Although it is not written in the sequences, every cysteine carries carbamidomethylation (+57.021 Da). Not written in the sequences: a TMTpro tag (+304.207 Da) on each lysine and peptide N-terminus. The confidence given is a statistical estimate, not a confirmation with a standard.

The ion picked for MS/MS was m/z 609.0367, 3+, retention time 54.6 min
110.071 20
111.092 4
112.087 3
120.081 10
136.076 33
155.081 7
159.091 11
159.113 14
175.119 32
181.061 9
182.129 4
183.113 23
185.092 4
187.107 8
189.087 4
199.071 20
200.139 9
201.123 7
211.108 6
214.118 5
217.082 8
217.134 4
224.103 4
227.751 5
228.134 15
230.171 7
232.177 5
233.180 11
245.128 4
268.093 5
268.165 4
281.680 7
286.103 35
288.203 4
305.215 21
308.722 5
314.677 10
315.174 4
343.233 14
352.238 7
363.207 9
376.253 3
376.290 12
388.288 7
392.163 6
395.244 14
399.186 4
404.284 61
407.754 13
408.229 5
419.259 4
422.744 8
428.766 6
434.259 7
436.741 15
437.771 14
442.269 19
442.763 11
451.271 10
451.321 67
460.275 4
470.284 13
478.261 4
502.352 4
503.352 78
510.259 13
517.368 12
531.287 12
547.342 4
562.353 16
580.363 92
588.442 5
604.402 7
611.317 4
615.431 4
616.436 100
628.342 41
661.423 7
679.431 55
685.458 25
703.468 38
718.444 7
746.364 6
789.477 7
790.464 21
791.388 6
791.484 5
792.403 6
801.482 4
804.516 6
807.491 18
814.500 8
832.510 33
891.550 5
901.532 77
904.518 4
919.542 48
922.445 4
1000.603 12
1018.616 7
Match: VVLSESVQVEK (99%)
Mods: only the fixed ones | Precursor error: +1.6 ppm | Intensity explained: 62% | Bonds covered: 10 of 10 | Source protein: Periplakin (PPL, O60437) | Residues: 1499-1509
Identified fragments:
451.321 → y(1)
580.363 → y(2)
679.431 → y(3)
807.491 → y(4)
404.284 → b(1)
503.352 → b(2)
616.436 → b(3)
703.468 → b(4)
832.510 → b(5)
919.542 → b(6)
1018.616 → b(7)
562.353 → y(2)-H2O
281.680 → y(2)-H2O^2
661.423 → y(3)-H2O
789.477 → y(4)-H2O
790.464 → y(4)-NH3
395.244 → y(4)-H2O^2
685.458 → b(4)-H2O
814.500 → b(5)-H2O
901.532 → b(6)-H2O
1000.603 → b(7)-H2O
376.290 → a(1)
588.442 → a(3)
804.516 → a(5)
891.550 → a(6)
159.113 → int SV-CO
183.113 → int LS-H2O
187.107 → int SV
189.087 → int SE-CO
199.071 → int SE-H2O
200.139 → int VQ-CO
201.123 → int LS
217.082 → int SE
228.134 → int VQ
305.215 → intact tag

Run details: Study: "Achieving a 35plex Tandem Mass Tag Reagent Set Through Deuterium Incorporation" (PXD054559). Taxonomy: Homo sapiens. Experimental condition: material: cells. For digestion, trypsin was used. Fragmentation method: HCD.